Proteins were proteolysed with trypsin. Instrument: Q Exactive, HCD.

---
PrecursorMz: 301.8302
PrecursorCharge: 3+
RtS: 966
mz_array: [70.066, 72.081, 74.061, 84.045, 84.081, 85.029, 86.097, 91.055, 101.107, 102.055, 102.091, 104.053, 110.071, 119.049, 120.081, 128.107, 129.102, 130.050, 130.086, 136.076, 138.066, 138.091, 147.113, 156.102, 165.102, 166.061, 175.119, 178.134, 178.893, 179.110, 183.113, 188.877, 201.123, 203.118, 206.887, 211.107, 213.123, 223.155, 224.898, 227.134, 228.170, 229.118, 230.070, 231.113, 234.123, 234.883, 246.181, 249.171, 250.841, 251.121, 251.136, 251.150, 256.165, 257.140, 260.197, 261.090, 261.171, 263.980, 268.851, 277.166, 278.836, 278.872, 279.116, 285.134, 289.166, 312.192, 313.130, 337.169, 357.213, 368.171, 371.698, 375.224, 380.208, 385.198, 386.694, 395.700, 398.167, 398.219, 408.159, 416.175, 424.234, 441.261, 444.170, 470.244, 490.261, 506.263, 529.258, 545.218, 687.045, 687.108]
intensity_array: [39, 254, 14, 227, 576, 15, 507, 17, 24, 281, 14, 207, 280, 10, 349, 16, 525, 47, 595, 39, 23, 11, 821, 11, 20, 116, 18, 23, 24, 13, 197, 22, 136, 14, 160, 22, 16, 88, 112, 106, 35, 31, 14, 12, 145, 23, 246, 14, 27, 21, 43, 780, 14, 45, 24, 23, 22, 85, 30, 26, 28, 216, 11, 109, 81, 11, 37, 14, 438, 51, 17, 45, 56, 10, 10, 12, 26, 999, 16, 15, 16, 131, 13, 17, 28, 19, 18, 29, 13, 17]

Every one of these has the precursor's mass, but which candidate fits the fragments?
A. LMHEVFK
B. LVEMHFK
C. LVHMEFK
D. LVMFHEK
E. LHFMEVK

Choice E (LHFMEVK). How many b and y ions match? 3 for A, 3 for B, 3 for C, 3 for D and 9 for E.

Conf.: 99%
Peak annotations:
- 147.113: y1
- 74.061: y1++
- 246.181: y2
- 375.224: y3
- 506.263: y4
- 395.700: y6++
- 251.150: b2
- 398.219: b3
- 529.258: b4
- 129.102: y1-H2O
- 130.086: y1-NH3
- 228.170: y2-H2O
- 357.213: y3-H2O
- 179.110: y3-H2O++
- 386.694: y6-H2O++
- 380.208: b3-H2O
- 223.155: a2
- 201.123: internal EV-CO
- 211.107: internal EV-H2O
- 229.118: internal EV
- 251.121: internal FM-CO
- 257.140: internal HF-CO
- 261.090: internal ME
- 279.116: internal FM
- 285.134: internal HF
- 408.159: internal FME
- 416.175: internal HFM
- 545.218: internal HFME
- 72.081: Imm-V
- 84.045: Imm-E-H2O
- 84.081: Imm-K-NH3
- 86.097: Imm-L/I
- 101.107: Imm-K
- 102.055: Imm-E
- 104.053: Imm-M
- 110.071: Imm-H
- 120.081: Imm-F